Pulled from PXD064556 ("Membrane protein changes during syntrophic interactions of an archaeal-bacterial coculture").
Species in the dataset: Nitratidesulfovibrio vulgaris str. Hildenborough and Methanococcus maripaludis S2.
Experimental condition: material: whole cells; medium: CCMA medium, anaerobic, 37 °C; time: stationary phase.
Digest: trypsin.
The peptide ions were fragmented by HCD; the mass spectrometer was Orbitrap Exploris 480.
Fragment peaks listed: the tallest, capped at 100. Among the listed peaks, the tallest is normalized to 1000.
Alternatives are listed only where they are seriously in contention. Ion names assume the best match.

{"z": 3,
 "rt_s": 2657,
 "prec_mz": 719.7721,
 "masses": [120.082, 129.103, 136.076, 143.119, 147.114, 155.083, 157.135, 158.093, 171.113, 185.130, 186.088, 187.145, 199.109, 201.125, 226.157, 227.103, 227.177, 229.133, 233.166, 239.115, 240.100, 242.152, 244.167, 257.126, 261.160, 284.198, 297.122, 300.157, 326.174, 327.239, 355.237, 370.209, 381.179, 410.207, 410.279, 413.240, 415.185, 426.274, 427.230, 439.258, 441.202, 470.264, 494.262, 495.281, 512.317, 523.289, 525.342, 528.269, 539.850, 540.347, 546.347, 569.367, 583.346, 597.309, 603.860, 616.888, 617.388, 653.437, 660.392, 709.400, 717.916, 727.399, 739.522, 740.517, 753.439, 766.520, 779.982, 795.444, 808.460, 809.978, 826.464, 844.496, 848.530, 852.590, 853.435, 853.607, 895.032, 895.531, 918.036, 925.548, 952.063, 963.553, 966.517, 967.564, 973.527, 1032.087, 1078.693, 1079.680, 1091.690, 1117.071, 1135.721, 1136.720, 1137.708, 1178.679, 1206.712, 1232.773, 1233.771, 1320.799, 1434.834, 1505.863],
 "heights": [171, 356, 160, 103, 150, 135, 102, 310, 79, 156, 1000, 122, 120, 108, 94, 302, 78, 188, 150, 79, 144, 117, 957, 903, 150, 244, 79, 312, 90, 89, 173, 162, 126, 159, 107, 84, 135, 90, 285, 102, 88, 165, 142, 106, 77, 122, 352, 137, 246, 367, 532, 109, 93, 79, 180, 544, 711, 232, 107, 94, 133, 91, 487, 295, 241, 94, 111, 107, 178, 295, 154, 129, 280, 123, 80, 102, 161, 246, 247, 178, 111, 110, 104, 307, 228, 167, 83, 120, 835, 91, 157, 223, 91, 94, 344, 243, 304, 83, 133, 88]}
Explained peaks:
y1-H2O+: 129.10
y1+: 147.11
b2-H2O+: 240.10
y10++: 539.85
y12++: 616.89
y12++ iso1: 617.39
b6-H2O+: 709.40
b6+: 727.40
y7+: 739.52
b7-H2O+: 808.46
b7+: 826.46
y8+: 852.59
b8+: 925.55
y10+: 1078.69
y11+: 1135.72
y12+: 1232.77
y12+ iso1: 1233.77
Candidate peptides:
#1 EQKIDLVVPGPELPLVLGLK, probability 0.90
Chemical formula: C101H173N23O28
Precursor mass error: +5.8 ppm
Explained intensity: 21%
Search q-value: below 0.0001
Protein: Phosphoribosylamine--glycine ligase (purD, Q72ET0)
Residues the ladder does not order: E1-L6, P11-E12, P14-L19